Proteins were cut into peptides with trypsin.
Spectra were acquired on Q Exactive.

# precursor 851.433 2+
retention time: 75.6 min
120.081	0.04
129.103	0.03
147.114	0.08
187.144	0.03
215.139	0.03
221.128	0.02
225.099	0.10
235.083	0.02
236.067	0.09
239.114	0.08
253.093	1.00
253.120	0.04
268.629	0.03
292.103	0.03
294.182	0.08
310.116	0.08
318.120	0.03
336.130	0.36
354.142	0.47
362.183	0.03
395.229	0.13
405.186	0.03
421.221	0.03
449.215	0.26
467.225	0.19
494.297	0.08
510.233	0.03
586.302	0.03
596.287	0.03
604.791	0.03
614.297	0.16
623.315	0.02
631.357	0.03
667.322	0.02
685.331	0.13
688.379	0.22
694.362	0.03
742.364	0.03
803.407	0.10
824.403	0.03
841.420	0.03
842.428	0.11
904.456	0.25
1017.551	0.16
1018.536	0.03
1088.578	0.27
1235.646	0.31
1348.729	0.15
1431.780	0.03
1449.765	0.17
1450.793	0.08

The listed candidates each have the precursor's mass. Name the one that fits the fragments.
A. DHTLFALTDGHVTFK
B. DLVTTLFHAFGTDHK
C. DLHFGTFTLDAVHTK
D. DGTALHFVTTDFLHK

A. The b and y ion matches total 18 for A, 1 for B, 1 for C and 4 for D.

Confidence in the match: 99%
Ion assignments: b2+ (253.093) | b3+ (354.142) | b3-H2O+ (336.130) | y11+ (1235.646) | y10+ (1088.578) | b4-H2O+ (449.215) | y8+ (904.456) | y6+ (688.379) | b4+ (467.225) | y13+ (1449.765) | b5+ (614.297) | y12+ (1348.729) | b6+ (685.331) | y3+ (395.229) | p-H2O++ (842.428) | a2+ (225.099) | y7+ (803.407) | int(HT) (239.114) | y2+ (294.182) | int(DGH) (310.116) | y4+ (494.297) | y1+ (147.114) | imm F (120.081) | int(TL) (215.139) | b5-H2O+ (596.287) | int(TL-CO) (187.144) | y1-H2O+ (129.103) | a5+ (586.302) | y5+ (631.357) | b11++ (604.791) | b6-H2O+ (667.322) | b2-H2O+ (235.083)